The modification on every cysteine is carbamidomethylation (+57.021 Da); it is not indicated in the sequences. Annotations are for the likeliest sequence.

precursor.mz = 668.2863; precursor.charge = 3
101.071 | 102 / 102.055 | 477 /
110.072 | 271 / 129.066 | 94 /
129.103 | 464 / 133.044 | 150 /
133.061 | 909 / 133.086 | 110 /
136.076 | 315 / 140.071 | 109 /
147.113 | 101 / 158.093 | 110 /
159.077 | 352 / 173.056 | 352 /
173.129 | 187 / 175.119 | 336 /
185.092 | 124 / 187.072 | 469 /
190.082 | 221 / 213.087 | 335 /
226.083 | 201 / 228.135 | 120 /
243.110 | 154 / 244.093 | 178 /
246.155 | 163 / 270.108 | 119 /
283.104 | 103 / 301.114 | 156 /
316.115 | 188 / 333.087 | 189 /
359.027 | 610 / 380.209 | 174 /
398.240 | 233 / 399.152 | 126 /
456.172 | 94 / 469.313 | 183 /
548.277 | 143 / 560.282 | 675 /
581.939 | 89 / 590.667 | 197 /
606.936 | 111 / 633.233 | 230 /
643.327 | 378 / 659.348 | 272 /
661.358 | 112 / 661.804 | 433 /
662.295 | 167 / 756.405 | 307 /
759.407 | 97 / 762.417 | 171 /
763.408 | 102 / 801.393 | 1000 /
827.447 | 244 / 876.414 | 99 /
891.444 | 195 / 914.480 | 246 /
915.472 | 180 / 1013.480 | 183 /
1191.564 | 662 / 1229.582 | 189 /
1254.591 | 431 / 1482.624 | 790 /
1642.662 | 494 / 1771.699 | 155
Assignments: y1 +N at 133.06 | y2 +G at 190.08 | b4 at 469.31 | b7 +CGD at 801.39 | b9 +PD at 1013.48 | y2-NH3 at 173.06 | y3-H2O at 301.11 | b14-NH3 at 1482.62 | int NGA at 243.11 | int GDP at 270.11 | int GEE at 316.12 | int CGD at 333.09 | int PDGE at 399.15 | imm. Q at 101.07 | imm. E at 102.06 | imm. C(cam) at 133.04
Proposed sequence: KLQVCGDPDGEENGANEGN [very likely]
Bond coverage: 5 of 18; Precursor neutral mass: 2001.837 Da; Order not shown by the fragments: K1-V4, C5-D7, P8-D9, G10-E17

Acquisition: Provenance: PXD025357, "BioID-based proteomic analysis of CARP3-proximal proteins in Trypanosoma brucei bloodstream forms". The origin of the sample is Trypanosoma brucei. Recorded for this sample: material: cells; time: bloodstream form. The protein sample was treated with trypsin for digestion. Tandem mass spectra were obtained on Q Exactive. Peaks come from MaxQuant's processed lists, in which most multiply charged fragments are given as 1+.